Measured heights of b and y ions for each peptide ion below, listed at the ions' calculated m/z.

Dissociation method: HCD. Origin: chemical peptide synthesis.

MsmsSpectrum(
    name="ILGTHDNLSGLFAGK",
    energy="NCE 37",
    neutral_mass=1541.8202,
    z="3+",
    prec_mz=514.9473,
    ions=[(147.113,35.0,"y1+"),(204.134,100.0,"y2+"),(227.175,22.0,"b2+"),(275.171,85.0,"y3+"),(376.190,2.0,"b7++"),(422.240,67.0,"y4+"),(476.248,6.0,"b9++"),(535.324,9.0,"y5+"),(579.799,64.0,"y11++"),(592.345,33.0,"y6+"),(630.323,8.0,"y12++"),(637.330,3.0,"b6+"),(658.833,25.0,"y13++"),(679.377,53.0,"y7+"),(715.375,23.0,"y14++"),(751.373,23.0,"b7+"),(792.461,13.0,"y8+"),(864.457,4.0,"b8+"),(906.504,21.0,"y9+"),(1008.511,22.0,"b10+"),(1021.531,35.0,"y10+"),(1121.595,2.0,"b11+"),(1158.590,5.0,"y11+")]
)

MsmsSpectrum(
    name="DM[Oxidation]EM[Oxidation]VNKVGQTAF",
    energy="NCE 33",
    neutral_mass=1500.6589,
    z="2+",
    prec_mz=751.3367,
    ions=[(166.086,78.0,"y1+"),(237.123,48.0,"y2+"),(263.070,100.0,"b2+"),(338.171,19.0,"y3+"),(392.112,80.0,"b3+"),(440.681,5.0,"b7++"),(466.230,4.0,"y4+"),(490.215,5.0,"b8++"),(518.726,7.0,"b9++"),(523.251,2.0,"y5+"),(539.148,69.0,"b4+"),(555.784,2.0,"y10++"),(582.755,5.0,"b10++"),(622.320,4.0,"y6+"),(633.279,7.0,"b11++"),(638.216,31.0,"b5+"),(750.414,20.0,"y7+"),(752.259,14.0,"b6+"),(864.457,29.0,"y8+"),(880.354,8.0,"b7+"),(963.526,13.0,"y9+"),(979.422,23.0,"b8+"),(1036.444,8.0,"b9+"),(1110.561,7.0,"y10+"),(1164.502,4.0,"b10+"),(1239.604,5.0,"y11+")]
)

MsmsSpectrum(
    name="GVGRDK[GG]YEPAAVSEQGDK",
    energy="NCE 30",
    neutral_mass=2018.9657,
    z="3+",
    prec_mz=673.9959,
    ions=[(147.113,4.0,"y1+"),(157.097,8.0,"b2+"),(262.140,2.0,"y2+"),(319.161,8.0,"y3+"),(364.196,3.0,"b6++"),(370.220,3.0,"b4+"),(445.728,12.0,"b7++"),(447.220,15.0,"y4+"),(485.247,9.0,"b5+"),(501.249,96.0,"y10++"),(510.249,40.0,"b8++"),(558.775,14.0,"b9++"),(576.262,11.0,"y5+"),(594.294,25.0,"b10++"),(629.812,23.0,"b11++"),(663.294,72.0,"y6+"),(679.347,6.0,"b12++"),(722.863,1.0,"b13++"),(727.385,13.0,"b6+"),(762.363,48.0,"y7+"),(833.400,74.0,"y8+"),(890.448,18.0,"b7+"),(904.437,40.0,"y9+"),(932.445,11.0,"y16++"),(1001.490,100.0,"y10+"),(1019.490,81.0,"b8+"),(1130.532,5.0,"y11+"),(1187.580,2.0,"b10+"),(1258.617,2.0,"b11+")]
)

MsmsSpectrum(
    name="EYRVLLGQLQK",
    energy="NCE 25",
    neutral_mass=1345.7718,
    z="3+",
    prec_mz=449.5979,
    ions=[(147.113,6.0,"y1+"),(275.171,6.0,"y2+"),(287.171,3.0,"y5++"),(331.187,3.0,"b5++"),(343.713,10.0,"y6++"),(387.729,1.0,"b6++"),(388.255,16.0,"y3+"),(449.214,6.0,"b3+"),(516.314,9.0,"y4+"),(527.840,6.0,"y9++"),(548.283,9.0,"b4+"),(573.336,100.0,"y5+"),(609.372,4.0,"y10++"),(661.367,24.0,"b5+"),(686.420,41.0,"y6+"),(774.451,3.0,"b6+"),(799.504,2.0,"y7+"),(831.472,1.0,"b7+"),(959.531,2.0,"b8+")]
)

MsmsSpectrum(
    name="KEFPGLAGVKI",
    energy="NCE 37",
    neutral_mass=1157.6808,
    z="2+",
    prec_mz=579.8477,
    ions=[(132.102,4.3,"y1+"),(258.145,26.1,"b2+"),(260.197,91.3,"y2+"),(359.265,8.7,"y3+"),(377.745,13.0,"y8++"),(405.213,43.5,"b3+"),(416.287,21.7,"y4+"),(487.324,26.1,"y5+"),(559.287,8.7,"b5+"),(600.408,8.7,"y6+"),(657.429,17.4,"y7+"),(672.372,21.7,"b6+"),(743.409,8.7,"b7+"),(754.482,100.0,"y8+"),(800.430,34.8,"b8+"),(899.499,21.7,"b9+"),(901.551,34.8,"y9+"),(1030.593,13.0,"y10+")]
)

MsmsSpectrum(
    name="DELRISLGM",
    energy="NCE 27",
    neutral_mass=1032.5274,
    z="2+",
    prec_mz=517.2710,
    ions=[(150.058,52.9,"y1+"),(207.080,83.8,"y2+"),(245.077,22.1,"b2+"),(320.164,10.3,"y3+"),(357.693,4.4,"b6++"),(407.196,4.4,"y4+"),(414.235,1.5,"b7++"),(442.745,2.9,"b8++"),(514.262,10.3,"b4+"),(520.280,2.9,"y5+"),(627.346,7.4,"b5+"),(676.381,16.2,"y6+"),(714.378,35.3,"b6+"),(789.465,35.3,"y7+"),(827.462,100.0,"b7+"),(884.484,73.5,"b8+")]
)

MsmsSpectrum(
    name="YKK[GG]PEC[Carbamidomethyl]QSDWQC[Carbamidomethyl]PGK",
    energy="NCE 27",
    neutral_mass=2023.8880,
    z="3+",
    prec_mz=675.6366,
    ions=[(147.113,23.0,"y1+"),(204.134,21.0,"y2+"),(292.166,24.0,"b2+"),(301.187,100.0,"y3+"),(460.718,32.0,"b6++"),(461.218,61.0,"y4+"),(524.748,44.0,"b7++"),(534.303,45.0,"b3+"),(568.264,16.0,"b8++"),(589.276,37.0,"y5+"),(625.777,30.0,"b9++"),(633.255,13.0,"y10++"),(718.817,31.0,"b10++"),(746.303,43.0,"y12++"),(760.399,13.0,"b5+"),(775.356,49.0,"y6+"),(782.846,31.0,"b11++"),(862.861,38.0,"b12++"),(867.372,53.0,"y13++"),(920.429,17.0,"b6+"),(931.420,20.0,"y14++"),(977.415,81.0,"y8+"),(1105.473,21.0,"y9+")]
)